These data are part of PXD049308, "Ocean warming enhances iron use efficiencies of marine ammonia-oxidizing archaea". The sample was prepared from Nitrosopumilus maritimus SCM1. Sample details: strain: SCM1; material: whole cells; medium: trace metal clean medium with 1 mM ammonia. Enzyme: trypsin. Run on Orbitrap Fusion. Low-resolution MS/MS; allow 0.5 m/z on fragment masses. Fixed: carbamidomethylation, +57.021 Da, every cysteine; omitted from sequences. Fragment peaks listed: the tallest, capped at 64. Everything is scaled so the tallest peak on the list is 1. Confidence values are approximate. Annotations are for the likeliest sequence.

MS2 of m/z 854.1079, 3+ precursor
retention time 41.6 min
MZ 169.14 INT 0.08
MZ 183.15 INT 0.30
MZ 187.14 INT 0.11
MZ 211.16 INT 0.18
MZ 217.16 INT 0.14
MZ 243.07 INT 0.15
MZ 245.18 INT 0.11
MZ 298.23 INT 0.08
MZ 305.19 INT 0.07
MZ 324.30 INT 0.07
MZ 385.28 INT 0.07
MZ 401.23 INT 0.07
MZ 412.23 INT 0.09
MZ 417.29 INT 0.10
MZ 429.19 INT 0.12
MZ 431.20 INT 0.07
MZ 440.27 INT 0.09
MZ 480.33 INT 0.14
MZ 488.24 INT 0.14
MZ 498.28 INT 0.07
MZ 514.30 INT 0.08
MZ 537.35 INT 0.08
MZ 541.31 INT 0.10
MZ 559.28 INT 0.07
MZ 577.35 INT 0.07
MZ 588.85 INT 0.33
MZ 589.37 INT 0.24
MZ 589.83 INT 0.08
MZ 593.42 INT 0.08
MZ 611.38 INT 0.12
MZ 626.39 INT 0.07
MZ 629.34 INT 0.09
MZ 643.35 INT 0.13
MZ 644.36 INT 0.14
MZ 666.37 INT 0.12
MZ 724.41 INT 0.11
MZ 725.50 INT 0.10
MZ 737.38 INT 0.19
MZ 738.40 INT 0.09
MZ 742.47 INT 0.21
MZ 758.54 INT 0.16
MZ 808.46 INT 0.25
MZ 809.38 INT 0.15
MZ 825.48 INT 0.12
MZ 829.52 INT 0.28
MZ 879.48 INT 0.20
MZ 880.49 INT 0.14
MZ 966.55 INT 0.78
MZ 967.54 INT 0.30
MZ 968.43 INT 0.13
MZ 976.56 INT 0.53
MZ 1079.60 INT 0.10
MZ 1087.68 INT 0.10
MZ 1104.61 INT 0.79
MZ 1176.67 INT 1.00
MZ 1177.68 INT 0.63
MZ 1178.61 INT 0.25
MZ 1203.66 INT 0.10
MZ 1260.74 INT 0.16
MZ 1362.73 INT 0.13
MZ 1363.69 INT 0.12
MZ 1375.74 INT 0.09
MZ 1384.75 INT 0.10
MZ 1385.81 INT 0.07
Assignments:
y3	305.19
y5	537.35
y6	666.37
y7	737.38
y8	808.46
y9	879.48
y9(2+)	440.27
y10	966.55
y11	1079.60
y12	1176.67
y12(2+)	588.85
y14	1362.73
b2	245.18
b6	629.34
b7	742.47
b13	1384.75
y13-H2O(2+)	644.36
b4-H2O	401.23
b5-H2O	498.28
b6-H2O	611.38
b7-H2O	724.41
b8-H2O	825.48
a2 or y2-NH3	217.16
y7 M+1	738.40
y8 M+1	809.38
y9 M+1	880.49
y10 M+1	967.54
y12 M+1	1177.68
y14 M+1	1363.69
b13 M+1	1385.81
Matches: {"IMSSPLITINQGEPISAAAETMASK": "firm"}
Modifications: none
Precursor error: +3.7 ppm
Matched intensity: 53%
Bond coverage: 13 of 24
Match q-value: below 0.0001
Source protein: Signal-transduction protein with CBS domains (Nmar_0568, A9A251)
Position in protein: 81-105
Taxon: Nitrosopumilus maritimus
Observed mass: 2559.302 Da
Order not shown by the fragments: I1-M2, S3-L6, T8-Q11, G12-E13, T21-M22, A23-K25